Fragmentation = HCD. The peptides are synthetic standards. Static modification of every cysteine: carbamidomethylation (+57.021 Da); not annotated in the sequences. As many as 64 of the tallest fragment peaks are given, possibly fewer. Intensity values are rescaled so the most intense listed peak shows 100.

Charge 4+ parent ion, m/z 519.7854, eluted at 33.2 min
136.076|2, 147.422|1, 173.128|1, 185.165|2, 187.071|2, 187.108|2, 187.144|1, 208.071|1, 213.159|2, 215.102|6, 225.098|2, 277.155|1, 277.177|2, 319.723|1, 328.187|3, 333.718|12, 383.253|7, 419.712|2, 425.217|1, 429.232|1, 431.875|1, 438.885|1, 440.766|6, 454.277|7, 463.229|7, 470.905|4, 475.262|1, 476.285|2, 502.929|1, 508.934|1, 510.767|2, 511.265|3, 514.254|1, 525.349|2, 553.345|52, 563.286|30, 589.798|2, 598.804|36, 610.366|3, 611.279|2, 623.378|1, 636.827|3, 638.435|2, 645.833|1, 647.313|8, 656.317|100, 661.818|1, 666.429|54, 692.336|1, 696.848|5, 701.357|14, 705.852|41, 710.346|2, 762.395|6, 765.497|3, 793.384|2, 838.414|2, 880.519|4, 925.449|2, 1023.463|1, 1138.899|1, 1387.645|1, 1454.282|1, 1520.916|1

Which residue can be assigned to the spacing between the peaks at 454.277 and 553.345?
Spacing 99.068 -> valine (V), residue mass 99.068.

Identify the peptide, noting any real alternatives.
TRPVVIVDASLSHPESVNR
Confidence: confident

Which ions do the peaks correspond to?
y4	475.26
y6 +PE	701.36
y7 +H	838.41
y7^2	419.71
y8 +S	925.45
y8^2	463.23
y10^2 +SL	563.29
y11^2 +A	598.80
y12^2 +D	656.32
y13^2 +V	705.85
y13^3	470.91
y14^2 +I	762.40
b4	454.28
b5 +V	553.35
b5^2	277.18
b6 +I	666.43
b6^2	333.72
b7 +V	765.50
b7^2	383.25
b8 +D	880.52
b8^2	440.77
b9^2 +A	476.29
y9-H2O^2	510.77
y11-H2O^2	589.80
y12-H2O^2	647.31
y13-H2O^2	696.85
a5	525.35
a6	638.44
int VI-CO	185.17
int DA	187.07
int SV	187.11
int VI	213.16
int VD	215.10
int SH	225.10
int IVD	328.19
int SLSH	425.22
int PVVIVD	623.38
y9-H2O^2 13C	511.27

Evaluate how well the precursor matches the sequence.
Expected m/z 519.7854; deviation +0.1 ppm.

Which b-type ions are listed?
b4, b5, b6, b7, b8 and b9.

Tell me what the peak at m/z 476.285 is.
At m/z 476.285 the ion is b9^2, which denotes the first 9 residues (TRPVVIVDA), charge 2+.

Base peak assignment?
Ion: y12^2. m/z: 656.317. Corresponds to the last 12 residues (DASLSHPESVNR), charge 2+.